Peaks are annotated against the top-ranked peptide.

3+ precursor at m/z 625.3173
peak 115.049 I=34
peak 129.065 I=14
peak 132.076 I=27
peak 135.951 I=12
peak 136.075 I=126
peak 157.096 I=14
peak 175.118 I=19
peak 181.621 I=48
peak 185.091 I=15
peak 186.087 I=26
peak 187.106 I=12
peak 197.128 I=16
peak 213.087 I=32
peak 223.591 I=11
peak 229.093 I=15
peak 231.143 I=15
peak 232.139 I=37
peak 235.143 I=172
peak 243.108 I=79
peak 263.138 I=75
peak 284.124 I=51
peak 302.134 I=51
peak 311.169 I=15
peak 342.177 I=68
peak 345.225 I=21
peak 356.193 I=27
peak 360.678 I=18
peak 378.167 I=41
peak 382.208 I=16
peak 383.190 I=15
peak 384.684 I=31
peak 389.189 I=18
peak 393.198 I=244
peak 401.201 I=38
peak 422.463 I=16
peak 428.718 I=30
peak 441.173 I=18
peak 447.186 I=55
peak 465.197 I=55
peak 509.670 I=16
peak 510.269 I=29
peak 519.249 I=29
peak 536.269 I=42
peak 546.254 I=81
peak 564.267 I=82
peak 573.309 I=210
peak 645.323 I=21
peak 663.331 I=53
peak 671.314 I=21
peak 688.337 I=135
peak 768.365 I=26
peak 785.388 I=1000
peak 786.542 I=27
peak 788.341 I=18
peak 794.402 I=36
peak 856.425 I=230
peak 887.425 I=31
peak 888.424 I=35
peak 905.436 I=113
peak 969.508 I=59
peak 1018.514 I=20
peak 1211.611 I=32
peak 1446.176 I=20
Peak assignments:
y7	785.388
y7++	393.198
y8	856.425
y5	573.309
a2	235.143
y6	688.337
imm(Y)	136.075
b9	905.436
b5	564.267
b5-H2O	546.254
GGQ internal	243.108
b2	263.138
NNI internal	342.177
y9	969.508
b4	465.197
b4-H2O	447.186
b6	663.331
VDS internal	302.134
APD internal	284.124
a5	536.269
b3	378.167
VDSV internal	401.201
y2	232.139
b9-H2O 13C	888.424
GG internal	115.049
PD internal	213.087
y12	1211.611
y7-NH3++	384.684
b9-H2O	887.425
y8++	428.718
GGQI internal	356.193
y7-NH3	768.365
GQ internal	186.087
y3	345.225
b6-H2O	645.323
y6-NH3	671.314
b10	1018.514
y1	175.118
PDNN internal	441.173
PD-CO internal	185.091
NN internal	229.093
VG internal	157.096
SV internal	187.106
Best candidate: YVDSVVGGQIAPDNNIGR
Probability correct: 99%
Runners-up: none in contention
Molecular formula: C80H128N24O28
Precursor error: -1.6 ppm
Bond coverage: 13 of 17
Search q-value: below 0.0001
Residues whose order the peaks leave open: Y1-V2, G7-Q9

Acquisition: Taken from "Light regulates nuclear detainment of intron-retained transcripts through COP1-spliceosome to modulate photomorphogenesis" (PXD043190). The sample under study is from Arabidopsis thaliana. Sample details: genotype: DCS2 overexpression (YFP tag); treatment: immunoprecipitation bait DCS2 (YFP tag). Digestion was done with trypsin. For these measurements the instrument was Orbitrap Fusion and fragmentation was done by HCD.